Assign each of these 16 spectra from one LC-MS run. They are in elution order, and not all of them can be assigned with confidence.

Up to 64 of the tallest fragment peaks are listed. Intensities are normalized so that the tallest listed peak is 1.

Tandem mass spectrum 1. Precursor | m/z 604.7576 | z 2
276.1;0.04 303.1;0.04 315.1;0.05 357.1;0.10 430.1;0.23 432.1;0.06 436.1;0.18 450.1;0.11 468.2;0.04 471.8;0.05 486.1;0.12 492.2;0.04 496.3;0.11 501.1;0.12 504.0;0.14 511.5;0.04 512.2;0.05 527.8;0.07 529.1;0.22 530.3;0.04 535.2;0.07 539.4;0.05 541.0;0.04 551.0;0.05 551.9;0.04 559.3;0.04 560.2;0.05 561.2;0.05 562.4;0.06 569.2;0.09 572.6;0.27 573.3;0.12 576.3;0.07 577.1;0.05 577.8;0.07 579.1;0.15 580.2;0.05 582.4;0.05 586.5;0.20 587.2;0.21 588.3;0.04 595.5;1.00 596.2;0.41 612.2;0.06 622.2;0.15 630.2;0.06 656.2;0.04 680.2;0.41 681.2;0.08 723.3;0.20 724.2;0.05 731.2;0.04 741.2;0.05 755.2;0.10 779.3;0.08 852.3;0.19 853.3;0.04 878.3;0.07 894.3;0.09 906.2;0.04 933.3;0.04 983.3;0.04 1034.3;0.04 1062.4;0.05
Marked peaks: nothing assigned
Sequence: not identified

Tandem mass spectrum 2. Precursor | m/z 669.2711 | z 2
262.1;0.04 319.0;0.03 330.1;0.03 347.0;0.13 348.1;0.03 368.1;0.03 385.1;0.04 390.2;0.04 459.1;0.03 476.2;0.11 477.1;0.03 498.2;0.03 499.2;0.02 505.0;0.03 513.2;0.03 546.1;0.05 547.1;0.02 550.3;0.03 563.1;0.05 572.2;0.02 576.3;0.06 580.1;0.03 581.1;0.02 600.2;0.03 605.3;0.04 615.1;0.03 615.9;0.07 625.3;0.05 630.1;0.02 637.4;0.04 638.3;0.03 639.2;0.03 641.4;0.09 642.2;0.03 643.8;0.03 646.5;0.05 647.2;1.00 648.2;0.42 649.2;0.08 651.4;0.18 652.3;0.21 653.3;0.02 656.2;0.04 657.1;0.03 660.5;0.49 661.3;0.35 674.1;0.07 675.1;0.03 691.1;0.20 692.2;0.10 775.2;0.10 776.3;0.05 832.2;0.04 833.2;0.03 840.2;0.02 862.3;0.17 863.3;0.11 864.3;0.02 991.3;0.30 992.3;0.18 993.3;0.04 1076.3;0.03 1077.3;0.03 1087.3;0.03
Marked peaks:
- y2, 262.1
- y3, 390.2
- y4, 550.3
- y5, 647.2
- y6, 775.2
- y7, 862.3
- y8, 991.3
- b2, 347.0
- b3, 476.2
- b4, 563.1
- b5, 691.1
- b8, 1076.3
- b5-NH3, 674.1
- a2, 319.0
- precursor-H2O²⁺, 660.5
- b3 13C, 477.1
- y5 13C, 648.2
- b5-NH3 13C, 675.1
- b5 13C, 692.2
- y6 13C, 776.3
- y7 13C, 863.3
- y8 13C, 992.3
Sequence: WC[Carbamidomethyl]ESQPC[Carbamidomethyl]QSR
Probability correct: 0.99

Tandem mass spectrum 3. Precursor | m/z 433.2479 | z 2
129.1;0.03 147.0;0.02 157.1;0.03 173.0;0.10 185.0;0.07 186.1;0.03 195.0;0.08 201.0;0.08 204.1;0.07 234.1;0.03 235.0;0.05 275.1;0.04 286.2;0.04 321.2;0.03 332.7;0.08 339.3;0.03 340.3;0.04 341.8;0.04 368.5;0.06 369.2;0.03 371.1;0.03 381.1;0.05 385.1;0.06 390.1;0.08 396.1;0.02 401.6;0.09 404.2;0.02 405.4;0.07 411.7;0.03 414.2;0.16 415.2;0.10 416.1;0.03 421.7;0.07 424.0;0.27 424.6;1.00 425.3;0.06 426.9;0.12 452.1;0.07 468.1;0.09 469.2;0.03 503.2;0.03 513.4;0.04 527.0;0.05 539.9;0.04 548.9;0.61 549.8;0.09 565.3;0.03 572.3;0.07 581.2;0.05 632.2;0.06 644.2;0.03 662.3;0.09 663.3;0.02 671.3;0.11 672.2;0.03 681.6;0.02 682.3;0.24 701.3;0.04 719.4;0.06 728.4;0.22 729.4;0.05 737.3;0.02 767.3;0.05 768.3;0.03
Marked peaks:
- y1, 147.0
- y2, 204.1
- y4, 414.2
- y7, 671.3
- y8, 728.4
- b2, 195.0
- b5, 452.1
- b7, 662.3
- b8, 719.4
- y1-H2O, 129.1
- b3-H2O, 234.1
- b7-H2O, 644.2
- b8-H2O, 701.3
- precursor-H2O²⁺, 424.0
- b7 13C, 663.3
- y7 13C, 672.2
- y8 13C, 729.4
Sequence: HGGSIPLGK
Probability correct: 0.99

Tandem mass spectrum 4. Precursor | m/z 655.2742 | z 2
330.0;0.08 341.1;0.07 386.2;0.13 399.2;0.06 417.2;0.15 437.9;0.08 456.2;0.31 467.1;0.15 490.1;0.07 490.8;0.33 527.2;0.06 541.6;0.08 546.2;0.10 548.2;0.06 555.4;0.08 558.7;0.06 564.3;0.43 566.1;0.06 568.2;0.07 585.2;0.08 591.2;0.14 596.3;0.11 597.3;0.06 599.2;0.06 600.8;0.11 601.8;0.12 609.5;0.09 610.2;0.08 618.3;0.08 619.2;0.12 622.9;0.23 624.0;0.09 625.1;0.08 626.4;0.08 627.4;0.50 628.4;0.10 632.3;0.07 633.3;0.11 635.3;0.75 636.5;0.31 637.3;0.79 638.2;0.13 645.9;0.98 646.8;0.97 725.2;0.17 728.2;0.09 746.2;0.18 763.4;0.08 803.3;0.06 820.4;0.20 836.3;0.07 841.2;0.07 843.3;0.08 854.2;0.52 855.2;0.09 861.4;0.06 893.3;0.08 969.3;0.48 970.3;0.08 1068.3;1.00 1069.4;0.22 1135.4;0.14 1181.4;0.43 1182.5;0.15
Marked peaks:
- y3, 417.2
- y4, 564.3
- y5, 635.3
- y6, 763.4
- y7, 820.4
- y8²⁺, 490.8
- y9²⁺, 555.4
- b3, 330.0
- b4, 490.1
- b7, 746.2
- b8, 893.3
- b10, 1135.4
- b10²⁺, 568.2
- y3-H2O, 399.2
- y5-NH3, 618.3
- b7-H2O, 728.2
- y4-H2O or y9-H2O²⁺, 546.2
- precursor-H2O²⁺, 645.9
- y5 13C, 636.5
Sequence: C[Pyro-carbamidomethyl]GEC[Carbamidomethyl]GKAFNQR
Probability correct: 0.75

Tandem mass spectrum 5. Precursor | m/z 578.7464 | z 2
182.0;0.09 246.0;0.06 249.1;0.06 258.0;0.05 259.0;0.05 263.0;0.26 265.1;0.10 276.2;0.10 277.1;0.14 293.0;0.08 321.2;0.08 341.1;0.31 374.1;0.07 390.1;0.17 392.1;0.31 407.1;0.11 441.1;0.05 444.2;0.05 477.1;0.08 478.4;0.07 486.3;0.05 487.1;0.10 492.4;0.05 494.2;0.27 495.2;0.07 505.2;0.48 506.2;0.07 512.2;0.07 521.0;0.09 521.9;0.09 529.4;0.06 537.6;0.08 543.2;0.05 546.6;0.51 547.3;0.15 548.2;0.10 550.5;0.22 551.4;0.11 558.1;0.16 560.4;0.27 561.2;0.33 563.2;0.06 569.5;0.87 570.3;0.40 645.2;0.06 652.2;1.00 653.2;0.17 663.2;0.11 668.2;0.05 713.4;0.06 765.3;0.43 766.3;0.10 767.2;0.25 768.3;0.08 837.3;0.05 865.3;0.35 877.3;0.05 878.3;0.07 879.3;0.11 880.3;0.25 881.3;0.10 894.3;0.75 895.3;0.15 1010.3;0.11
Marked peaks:
- y2, 276.2
- y3, 407.1
- y4, 494.2
- y6, 652.2
- y7, 767.2
- y8, 880.3
- b2, 277.1
- b3, 390.1
- b4, 505.2
- b6, 663.2
- b9, 1010.3
- y2-H2O, 258.0
- y5-H2O, 563.2
- b4-H2O, 487.1
- b5-H2O, 558.1
- b6-H2O, 645.2
- a2, 249.1
- a4 or y4-NH3, 477.1
- precursor-H2O²⁺, 569.5
- y4 13C, 495.2
- b4 13C, 506.2
- y6 13C, 653.2
- y7 13C, 768.3
Sequence: M[Oxidation]ELDASSMEK
Probability correct: 0.99

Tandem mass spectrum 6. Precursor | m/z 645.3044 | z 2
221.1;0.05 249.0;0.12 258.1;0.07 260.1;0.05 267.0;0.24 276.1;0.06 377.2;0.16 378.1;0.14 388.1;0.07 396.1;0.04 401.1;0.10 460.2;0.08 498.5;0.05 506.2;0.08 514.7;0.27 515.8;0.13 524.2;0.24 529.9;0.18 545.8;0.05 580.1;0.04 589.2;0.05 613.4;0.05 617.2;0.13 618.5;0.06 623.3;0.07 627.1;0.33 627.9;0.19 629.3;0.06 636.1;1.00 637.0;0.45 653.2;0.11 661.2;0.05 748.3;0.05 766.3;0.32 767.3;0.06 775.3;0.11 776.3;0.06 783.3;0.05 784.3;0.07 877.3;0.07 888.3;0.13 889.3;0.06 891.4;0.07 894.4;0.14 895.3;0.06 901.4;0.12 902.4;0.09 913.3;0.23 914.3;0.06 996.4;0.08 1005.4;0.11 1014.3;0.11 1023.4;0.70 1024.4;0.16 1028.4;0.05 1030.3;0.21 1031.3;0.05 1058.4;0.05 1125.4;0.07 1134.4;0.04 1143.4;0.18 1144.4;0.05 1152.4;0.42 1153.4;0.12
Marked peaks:
- y2, 276.1
- y3, 377.2
- y4, 524.2
- y6, 766.3
- y7, 894.4
- y8, 1023.4
- y9, 1152.4
- b2, 267.0
- b3, 396.1
- b5, 653.2
- b7, 913.3
- b8, 1014.3
- b9, 1143.4
- y2-H2O, 258.1
- y7-NH3, 877.3
- y8-H2O, 1005.4
- y9-H2O, 1134.4
- b2-H2O, 249.0
- b8-H2O, 996.4
- b9-H2O, 1125.4
- precursor-H2O²⁺, 636.1
- y6 13C, 767.3
- b7 13C, 914.3
- y8 13C, 1024.4
- b9 13C, 1144.4
- y9 13C, 1153.4
Sequence: HEEQELFTEK
Probability correct: 0.99

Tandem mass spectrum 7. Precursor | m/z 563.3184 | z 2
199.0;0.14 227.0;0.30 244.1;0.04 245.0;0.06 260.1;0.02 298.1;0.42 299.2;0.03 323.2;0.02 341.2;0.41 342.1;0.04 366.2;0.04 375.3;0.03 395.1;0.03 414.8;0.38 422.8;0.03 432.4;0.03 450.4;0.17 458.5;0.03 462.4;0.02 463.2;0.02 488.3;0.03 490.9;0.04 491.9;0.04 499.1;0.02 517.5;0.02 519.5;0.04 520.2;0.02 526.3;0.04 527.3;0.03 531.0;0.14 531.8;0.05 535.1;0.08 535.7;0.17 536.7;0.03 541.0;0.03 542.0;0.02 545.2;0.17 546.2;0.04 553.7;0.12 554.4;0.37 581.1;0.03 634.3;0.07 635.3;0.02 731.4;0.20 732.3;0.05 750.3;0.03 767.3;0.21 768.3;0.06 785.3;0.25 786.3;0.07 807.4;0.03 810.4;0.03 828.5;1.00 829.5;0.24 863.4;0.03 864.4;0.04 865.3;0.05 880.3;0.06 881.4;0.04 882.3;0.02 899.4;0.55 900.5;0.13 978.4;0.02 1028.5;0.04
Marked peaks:
- y2, 244.1
- y3, 341.2
- y6, 634.3
- y7, 731.4
- y7²⁺, 366.2
- y8, 828.5
- y8²⁺, 414.8
- y9, 899.4
- y9²⁺, 450.4
- y10, 1028.5
- b2, 227.0
- b3, 298.1
- b4, 395.1
- b8, 785.3
- y3-H2O, 323.2
- y5-NH3, 520.2
- y8-H2O, 810.4
- b8-H2O, 767.3
- b9-H2O, 864.4
- a2, 199.0
- precursor-H2O²⁺, 554.4
- y6 13C, 635.3
- y7 13C, 732.3
- b8-H2O 13C, 768.3
- b8 13C, 786.3
- y8 13C, 829.5
- y9 13C, 900.5
Sequence: PEAPPPPVPPK
Probability correct: 0.99

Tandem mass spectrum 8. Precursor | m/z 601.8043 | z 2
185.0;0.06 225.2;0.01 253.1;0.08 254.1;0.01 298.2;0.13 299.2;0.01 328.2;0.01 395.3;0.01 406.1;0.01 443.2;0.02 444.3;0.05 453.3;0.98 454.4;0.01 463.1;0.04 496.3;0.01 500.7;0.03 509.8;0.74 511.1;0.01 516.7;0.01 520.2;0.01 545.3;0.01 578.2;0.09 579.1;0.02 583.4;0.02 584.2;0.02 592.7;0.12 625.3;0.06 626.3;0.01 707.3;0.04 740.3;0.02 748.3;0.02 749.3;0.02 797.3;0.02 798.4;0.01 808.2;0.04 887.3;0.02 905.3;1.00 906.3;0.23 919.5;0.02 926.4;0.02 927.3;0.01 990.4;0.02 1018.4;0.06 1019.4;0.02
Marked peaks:
- y5, 463.1
- y6, 578.2
- y7, 707.3
- y8, 808.2
- y9, 905.3
- y9²⁺, 453.3
- y10, 1018.4
- y10²⁺, 509.8
- b2, 185.0
- b3, 298.2
- b6, 625.3
- y9-H2O²⁺, 444.3
- y10-H2O²⁺, 500.7
- precursor-H2O²⁺, 592.7
- y6 13C, 579.1
- b6 13C, 626.3
- y9 13C, 906.3
- y10 13C, 1019.4
Sequence: LALPTEN[Deamidated]GSGSR
Probability correct: 0.99

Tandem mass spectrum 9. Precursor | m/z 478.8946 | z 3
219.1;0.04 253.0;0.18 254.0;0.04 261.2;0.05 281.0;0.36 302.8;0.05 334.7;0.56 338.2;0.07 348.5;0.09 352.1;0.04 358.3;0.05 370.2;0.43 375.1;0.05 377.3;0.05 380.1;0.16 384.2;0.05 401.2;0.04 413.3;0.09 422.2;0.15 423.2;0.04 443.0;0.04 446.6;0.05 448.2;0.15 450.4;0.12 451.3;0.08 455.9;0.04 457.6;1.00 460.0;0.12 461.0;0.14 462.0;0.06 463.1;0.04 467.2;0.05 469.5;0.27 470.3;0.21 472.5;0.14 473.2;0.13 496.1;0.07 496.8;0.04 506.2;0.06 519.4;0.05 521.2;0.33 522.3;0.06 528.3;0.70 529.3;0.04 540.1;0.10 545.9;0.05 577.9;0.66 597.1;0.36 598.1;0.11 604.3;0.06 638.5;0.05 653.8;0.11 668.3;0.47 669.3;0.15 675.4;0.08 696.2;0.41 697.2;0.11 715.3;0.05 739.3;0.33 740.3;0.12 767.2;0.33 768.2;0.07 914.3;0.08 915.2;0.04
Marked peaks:
- y3, 422.2
- y4, 521.2
- y4²⁺, 261.2
- y5, 668.3
- y5²⁺, 334.7
- y6, 739.3
- y6²⁺, 370.2
- y8²⁺, 448.2
- y9²⁺, 528.3
- y10²⁺, 577.9
- b2, 281.0
- b3, 380.1
- b4, 540.1
- b5, 597.1
- b6, 696.2
- b6²⁺, 348.5
- b7, 767.2
- b7²⁺, 384.2
- b8, 914.3
- b8²⁺, 457.6
- a2, 253.0
- a3, 352.1
- precursor-H2O³⁺, 473.2
- y3 13C, 423.2
- y4 13C, 522.3
- b5 13C, 598.1
- y5 13C, 669.3
- b6 13C, 697.2
- y6 13C, 740.3
- b7 13C, 768.2
- b8 13C, 915.2
Sequence: C[Pyro-carbamidomethyl]HVC[Carbamidomethyl]GVAFVM[Oxidation]KK
Probability correct: 0.75

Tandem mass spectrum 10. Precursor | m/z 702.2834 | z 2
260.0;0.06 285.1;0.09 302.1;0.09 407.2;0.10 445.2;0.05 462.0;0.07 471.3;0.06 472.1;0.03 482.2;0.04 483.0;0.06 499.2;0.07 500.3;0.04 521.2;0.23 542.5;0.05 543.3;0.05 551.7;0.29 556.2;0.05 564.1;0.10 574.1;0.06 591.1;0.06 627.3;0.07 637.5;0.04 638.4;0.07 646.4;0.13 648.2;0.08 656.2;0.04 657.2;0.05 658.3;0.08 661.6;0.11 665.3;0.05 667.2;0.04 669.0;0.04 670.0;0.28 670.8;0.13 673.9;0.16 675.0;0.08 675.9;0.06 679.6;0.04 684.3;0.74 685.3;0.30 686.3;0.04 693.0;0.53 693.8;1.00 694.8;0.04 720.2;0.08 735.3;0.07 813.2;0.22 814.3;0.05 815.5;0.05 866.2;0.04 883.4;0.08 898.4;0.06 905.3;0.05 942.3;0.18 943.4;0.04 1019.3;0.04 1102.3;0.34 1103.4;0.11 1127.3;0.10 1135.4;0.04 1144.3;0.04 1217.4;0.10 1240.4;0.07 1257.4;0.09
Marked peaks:
- y2, 260.0
- y3, 407.2
- y4, 521.2
- y5, 684.3
- y6, 813.2
- y7, 942.3
- y8, 1102.3
- y8²⁺, 551.7
- y9, 1217.4
- b2, 302.1
- b3, 462.0
- b4, 591.1
- b5, 720.2
- b6, 883.4
- b8, 1144.3
- b9, 1257.4
- b2-NH3, 285.1
- b8-NH3, 1127.3
- b9-NH3, 1240.4
- precursor-H2O²⁺, 693.0
- y5 13C, 685.3
- y6 13C, 814.3
- y7 13C, 943.4
- y8 13C, 1103.4
Sequence: WDC[Carbamidomethyl]EEYNM[Oxidation]IK
Probability correct: 0.99

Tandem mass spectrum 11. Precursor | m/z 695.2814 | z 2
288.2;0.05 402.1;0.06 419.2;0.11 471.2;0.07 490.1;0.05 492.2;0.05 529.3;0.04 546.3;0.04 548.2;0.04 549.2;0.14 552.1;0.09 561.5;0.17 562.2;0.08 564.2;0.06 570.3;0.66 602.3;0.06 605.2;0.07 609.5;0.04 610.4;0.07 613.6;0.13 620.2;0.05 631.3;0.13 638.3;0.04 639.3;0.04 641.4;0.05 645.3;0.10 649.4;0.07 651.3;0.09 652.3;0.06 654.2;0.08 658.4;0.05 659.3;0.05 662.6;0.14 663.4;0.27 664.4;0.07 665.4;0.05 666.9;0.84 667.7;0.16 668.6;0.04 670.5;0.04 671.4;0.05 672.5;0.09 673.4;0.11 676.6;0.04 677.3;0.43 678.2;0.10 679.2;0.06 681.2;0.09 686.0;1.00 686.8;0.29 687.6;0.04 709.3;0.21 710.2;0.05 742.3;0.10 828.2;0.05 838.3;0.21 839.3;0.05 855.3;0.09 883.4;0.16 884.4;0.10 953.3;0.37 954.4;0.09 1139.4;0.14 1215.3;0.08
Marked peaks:
- y2, 288.2
- y3, 402.1
- y4, 549.2
- y5, 709.3
- y6, 838.3
- y7, 953.3
- y8, 1139.4
- y8²⁺, 570.3
- y9²⁺, 613.6
- b4, 552.1
- b5, 681.2
- b9, 1215.3
- b3-H2O, 419.2
- precursor-H2O²⁺, 686.0
- y5 13C, 710.2
- y6 13C, 839.3
- y7 13C, 954.4
Sequence: YSWDEC[Carbamidomethyl]M[Oxidation]NLR
Probability correct: 0.99

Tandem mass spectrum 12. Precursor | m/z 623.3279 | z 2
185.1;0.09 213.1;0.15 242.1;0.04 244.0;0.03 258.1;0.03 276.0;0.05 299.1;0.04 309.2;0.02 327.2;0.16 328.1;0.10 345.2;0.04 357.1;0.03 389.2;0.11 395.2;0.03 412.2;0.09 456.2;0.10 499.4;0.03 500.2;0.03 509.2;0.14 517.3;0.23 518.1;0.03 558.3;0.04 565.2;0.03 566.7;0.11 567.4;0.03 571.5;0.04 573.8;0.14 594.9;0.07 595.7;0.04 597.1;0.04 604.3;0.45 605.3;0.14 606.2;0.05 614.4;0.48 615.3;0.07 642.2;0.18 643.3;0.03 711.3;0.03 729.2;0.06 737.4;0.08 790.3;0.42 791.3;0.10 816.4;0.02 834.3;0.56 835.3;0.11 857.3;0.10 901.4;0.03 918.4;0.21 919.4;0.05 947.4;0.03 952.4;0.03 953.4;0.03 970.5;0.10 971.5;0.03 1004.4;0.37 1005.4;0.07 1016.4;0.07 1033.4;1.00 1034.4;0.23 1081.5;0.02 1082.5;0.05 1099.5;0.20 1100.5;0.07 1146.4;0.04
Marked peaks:
- y2, 276.0
- y3, 389.2
- y4, 517.3
- y5, 604.3
- y6, 790.3
- y7, 918.4
- y8, 1033.4
- y9, 1146.4
- y9²⁺, 573.8
- b2, 213.1
- b3, 328.1
- b4, 456.2
- b5, 642.2
- b6, 729.2
- b7, 857.3
- b8, 970.5
- b9, 1099.5
- y2-H2O, 258.1
- y4-NH3, 500.2
- y7-NH3, 901.4
- y8-NH3, 1016.4
- b6-H2O, 711.3
- b8-H2O, 952.4
- b8-NH3, 953.4
- b9-H2O, 1081.5
- b9-NH3, 1082.5
- a2, 185.1
- precursor-H2O²⁺, 614.4
- y4 13C, 518.1
- y5 13C, 605.3
- b5 13C, 643.3
- y6 13C, 791.3
- y7 13C, 919.4
- b8 13C, 971.5
- y8 13C, 1034.4
- b9 13C, 1100.5
Sequence: VLDQWSQLEK
Probability correct: 0.99

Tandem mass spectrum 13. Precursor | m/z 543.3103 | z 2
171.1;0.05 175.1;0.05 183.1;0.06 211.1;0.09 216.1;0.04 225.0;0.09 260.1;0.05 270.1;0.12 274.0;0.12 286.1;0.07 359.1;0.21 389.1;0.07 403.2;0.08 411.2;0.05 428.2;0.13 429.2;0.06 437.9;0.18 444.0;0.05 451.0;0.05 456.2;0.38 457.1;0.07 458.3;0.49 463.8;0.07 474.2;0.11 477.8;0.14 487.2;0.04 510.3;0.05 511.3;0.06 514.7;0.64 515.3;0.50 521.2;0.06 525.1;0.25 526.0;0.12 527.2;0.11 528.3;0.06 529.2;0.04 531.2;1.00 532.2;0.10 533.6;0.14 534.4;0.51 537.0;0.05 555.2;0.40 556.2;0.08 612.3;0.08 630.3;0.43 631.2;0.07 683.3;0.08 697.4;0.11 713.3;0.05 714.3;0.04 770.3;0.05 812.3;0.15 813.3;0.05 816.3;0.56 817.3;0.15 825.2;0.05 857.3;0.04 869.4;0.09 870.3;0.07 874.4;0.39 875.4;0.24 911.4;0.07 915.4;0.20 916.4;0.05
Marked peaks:
- y1, 175.1
- y2, 274.0
- y3, 403.2
- y4, 474.2
- y5, 531.2
- y6, 630.3
- y7, 816.3
- y8, 915.4
- y8²⁺, 458.3
- b2, 171.1
- b3, 270.1
- b4, 456.2
- b5, 555.2
- b7, 683.3
- b8, 812.3
- b9, 911.4
- a4, 428.2
- precursor-H2O²⁺, 534.4
- y5 13C, 532.2
- b5 13C, 556.2
- y6 13C, 631.2
- b8 13C, 813.3
- y7 13C, 817.3
- y8 13C, 916.4
Sequence: VAVWVGAEVR
Probability correct: 0.99

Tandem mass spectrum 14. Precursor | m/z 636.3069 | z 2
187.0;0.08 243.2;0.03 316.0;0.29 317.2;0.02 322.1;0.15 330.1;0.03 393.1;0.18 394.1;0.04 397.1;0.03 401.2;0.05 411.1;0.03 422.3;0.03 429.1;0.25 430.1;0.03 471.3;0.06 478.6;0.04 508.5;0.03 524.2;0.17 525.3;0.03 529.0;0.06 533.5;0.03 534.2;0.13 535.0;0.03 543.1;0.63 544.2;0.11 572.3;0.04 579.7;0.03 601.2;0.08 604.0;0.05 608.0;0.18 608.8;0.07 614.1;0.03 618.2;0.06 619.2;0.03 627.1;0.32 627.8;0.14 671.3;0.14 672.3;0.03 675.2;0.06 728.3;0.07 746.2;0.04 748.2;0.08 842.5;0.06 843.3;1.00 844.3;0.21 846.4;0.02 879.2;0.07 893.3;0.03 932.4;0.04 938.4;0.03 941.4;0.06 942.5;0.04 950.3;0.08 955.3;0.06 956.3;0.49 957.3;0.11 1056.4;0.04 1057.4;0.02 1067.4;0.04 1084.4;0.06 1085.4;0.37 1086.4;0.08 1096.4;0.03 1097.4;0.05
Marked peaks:
- y2, 322.1
- y3, 393.1
- y4, 524.2
- y5, 671.3
- y6, 728.3
- y7, 843.3
- y8, 956.3
- y8²⁺, 478.6
- y9, 1085.4
- y9²⁺, 543.1
- b2, 187.0
- b3, 316.0
- b4, 429.1
- b6, 601.2
- b7, 748.2
- b8, 879.2
- b9, 950.3
- b10, 1097.4
- y8-H2O, 938.4
- y9-H2O, 1067.4
- y9-H2O²⁺, 534.2
- b4-H2O, 411.1
- b9-H2O, 932.4
- a4, 401.2
- precursor-H2O²⁺, 627.1
- y3 13C, 394.1
- b4 13C, 430.1
- y4 13C, 525.3
- y5 13C, 672.3
- y7 13C, 844.3
- y8 13C, 957.3
- y9 13C, 1086.4
Sequence: SVELN[Deamidated]GFMAFR
Probability correct: 0.99

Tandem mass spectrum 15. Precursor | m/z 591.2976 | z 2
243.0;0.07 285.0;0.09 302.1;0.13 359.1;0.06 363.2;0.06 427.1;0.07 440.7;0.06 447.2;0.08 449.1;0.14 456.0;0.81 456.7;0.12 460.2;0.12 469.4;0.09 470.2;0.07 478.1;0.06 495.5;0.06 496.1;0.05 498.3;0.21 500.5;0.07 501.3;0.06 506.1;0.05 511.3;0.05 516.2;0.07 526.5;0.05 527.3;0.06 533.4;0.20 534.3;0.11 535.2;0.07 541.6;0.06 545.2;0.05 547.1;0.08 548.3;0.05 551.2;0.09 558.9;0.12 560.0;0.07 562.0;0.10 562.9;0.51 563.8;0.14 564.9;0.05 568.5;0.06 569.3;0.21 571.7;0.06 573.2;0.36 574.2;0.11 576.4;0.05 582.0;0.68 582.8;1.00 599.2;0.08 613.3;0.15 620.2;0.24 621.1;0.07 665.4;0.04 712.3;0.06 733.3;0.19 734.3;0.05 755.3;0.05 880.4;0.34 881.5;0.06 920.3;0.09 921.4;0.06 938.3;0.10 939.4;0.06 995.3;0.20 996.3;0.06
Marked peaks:
- y3, 359.1
- y4, 460.2
- y5, 620.2
- y6, 733.3
- y7, 880.4
- y7²⁺, 440.7
- y8, 995.3
- y8²⁺, 498.3
- b2, 302.1
- b3, 449.1
- b2-NH3, 285.0
- precursor-H2O²⁺, 582.0
- y5 13C, 621.1
- y6 13C, 734.3
- y7 13C, 881.5
- y8 13C, 996.3
Sequence: WDFLC[Carbamidomethyl]TALR
Probability correct: 0.90

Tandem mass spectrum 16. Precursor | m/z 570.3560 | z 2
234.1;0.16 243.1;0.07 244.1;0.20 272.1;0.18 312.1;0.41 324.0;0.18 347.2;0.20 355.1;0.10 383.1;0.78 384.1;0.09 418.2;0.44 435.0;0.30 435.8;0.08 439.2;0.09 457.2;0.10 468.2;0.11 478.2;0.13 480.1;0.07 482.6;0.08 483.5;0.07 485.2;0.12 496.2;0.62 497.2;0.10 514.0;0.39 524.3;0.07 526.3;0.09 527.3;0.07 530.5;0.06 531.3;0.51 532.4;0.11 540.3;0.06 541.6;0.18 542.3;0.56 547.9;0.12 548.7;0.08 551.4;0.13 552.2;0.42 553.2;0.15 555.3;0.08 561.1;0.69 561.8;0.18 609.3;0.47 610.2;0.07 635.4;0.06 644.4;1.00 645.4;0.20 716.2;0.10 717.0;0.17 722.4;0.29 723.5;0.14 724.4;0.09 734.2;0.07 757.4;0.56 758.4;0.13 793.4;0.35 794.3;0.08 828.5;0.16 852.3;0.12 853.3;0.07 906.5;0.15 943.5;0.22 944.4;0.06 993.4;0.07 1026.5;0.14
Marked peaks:
- y2, 234.1
- y3, 347.2
- y4, 418.2
- y5, 531.3
- y6, 644.4
- y7, 757.4
- y8, 828.5
- y9, 943.5
- b3, 312.1
- b4, 383.1
- b5, 496.2
- b6, 609.3
- b7, 722.4
- b8, 793.4
- b9, 906.5
- b10, 993.4
- b5-H2O, 478.2
- a4, 355.1
- a5, 468.2
- precursor-H2O²⁺, 561.1
- b4 13C, 384.1
- b5 13C, 497.2
- y5 13C, 532.4
- b6 13C, 610.2
- y6 13C, 645.4
- b7 13C, 723.5
- y7 13C, 758.4
- b8 13C, 794.3
- y9 13C, 944.4
Sequence: [Delta:H(2)C(2)]-IGDALLLAISK
Probability correct: 0.80

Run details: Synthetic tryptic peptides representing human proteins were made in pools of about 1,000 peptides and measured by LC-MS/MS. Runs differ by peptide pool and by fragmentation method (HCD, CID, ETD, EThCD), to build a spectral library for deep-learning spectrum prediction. Peptides were fragmented with CID and the spectra were recorded on Orbitrap Fusion ETD. Fragment m/z values are accurate only to about 0.5. No biological sample was used; the peptides were synthesised.